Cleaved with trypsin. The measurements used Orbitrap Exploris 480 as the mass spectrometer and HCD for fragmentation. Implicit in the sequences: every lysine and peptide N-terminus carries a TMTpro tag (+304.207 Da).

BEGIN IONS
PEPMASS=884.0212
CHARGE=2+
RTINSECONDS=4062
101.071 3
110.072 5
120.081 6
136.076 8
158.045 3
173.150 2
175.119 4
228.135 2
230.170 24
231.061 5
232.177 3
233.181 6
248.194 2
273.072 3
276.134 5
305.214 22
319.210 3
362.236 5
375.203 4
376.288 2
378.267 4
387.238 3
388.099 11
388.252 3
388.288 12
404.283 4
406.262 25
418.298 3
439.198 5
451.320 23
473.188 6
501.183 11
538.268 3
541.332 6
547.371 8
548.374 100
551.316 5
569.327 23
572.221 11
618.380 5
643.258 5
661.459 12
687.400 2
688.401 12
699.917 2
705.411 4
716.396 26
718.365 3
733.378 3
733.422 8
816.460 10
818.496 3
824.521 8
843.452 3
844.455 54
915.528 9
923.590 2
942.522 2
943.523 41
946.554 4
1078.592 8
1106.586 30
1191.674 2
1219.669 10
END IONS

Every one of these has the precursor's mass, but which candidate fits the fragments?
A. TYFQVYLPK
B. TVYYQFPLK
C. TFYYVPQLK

Choice A (TYFQVYLPK).

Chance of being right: 0.99
Fragment assignments: 101.071 = imm Q, 120.081 = imm F, 136.076 = imm Y, 228.135 = internal QV, 276.134 = internal FQ, 305.214 = intact tag, 375.203 = internal FQV, 378.267 = a1, 406.262 = b1, 439.198 = internal YFQ, 451.320 = y1, 538.268 = internal YFQV, 541.332 = a2, 548.374 = y2, 551.316 = b2-H2O, 569.327 = b2, 661.459 = y3, 688.401 = a3, 716.396 = b3, 816.460 = a4, 824.521 = y4, 844.455 = b4, 915.528 = a5, 923.590 = y5, 943.523 = b5, 1078.592 = a6, 1106.586 = b6, 1191.674 = a7, 1219.669 = b7